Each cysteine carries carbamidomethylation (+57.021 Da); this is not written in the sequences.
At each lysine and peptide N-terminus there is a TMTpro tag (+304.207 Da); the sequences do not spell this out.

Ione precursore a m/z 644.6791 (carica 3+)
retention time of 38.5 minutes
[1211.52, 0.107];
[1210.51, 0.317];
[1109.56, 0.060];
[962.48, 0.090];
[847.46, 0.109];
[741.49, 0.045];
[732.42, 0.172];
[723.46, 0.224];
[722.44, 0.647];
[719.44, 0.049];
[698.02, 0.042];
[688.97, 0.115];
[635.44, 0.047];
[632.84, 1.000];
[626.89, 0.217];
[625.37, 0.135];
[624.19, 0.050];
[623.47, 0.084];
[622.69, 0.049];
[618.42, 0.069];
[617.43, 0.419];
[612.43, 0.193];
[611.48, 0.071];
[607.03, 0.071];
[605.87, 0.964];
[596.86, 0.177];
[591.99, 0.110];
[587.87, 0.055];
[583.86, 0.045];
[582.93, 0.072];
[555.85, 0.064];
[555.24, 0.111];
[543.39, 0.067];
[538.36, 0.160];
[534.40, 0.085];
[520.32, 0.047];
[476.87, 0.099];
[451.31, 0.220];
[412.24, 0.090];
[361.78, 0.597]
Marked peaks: y1 (451.31); y2 (538.36); y3 (625.37); y4 (722.44); y4 2+ (361.78); y5 2+ (412.24); y7 2+ (543.39); b4 (719.44); b5 (847.46); b6 (962.48); b7 (1109.56); b7 2+ (555.24); b8 (1210.51); b8 2+ (605.87); b10 2+ (698.02); b11 2+ (741.49); y2-H2O (520.32); y6-H2O 2+ (476.87); y7-H2O 2+ (534.40); b8-H2O 2+ (596.86); b10-H2O 2+ (688.97); b11-H2O 2+ (732.42); y4 M+1 (723.46); b8 M+1 (1211.52)
Sequences that fit:
#1 LEATQDM[+15.9949]TPSSK, probability 99%
Mods: oxidation on M7; Formula: C69[13C]14H140N16[15N]4O29S; Error: -0.6 ppm; Matched intensity: 64%; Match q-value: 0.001; Protein match: Microtubule-associated protein 2 (MAP2, P11137); Location: 1072-1083; Stretches of unproven order: L1-T4

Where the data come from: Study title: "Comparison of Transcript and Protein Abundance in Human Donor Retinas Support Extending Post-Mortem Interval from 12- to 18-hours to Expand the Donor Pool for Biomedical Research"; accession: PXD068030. Sampled organism(s): Homo sapiens. Peptides were produced with trypsin as the protease. MS instrument: Orbitrap Eclipse | fragmentation: CID. MS2 resolution: low (0.5 m/z tolerance).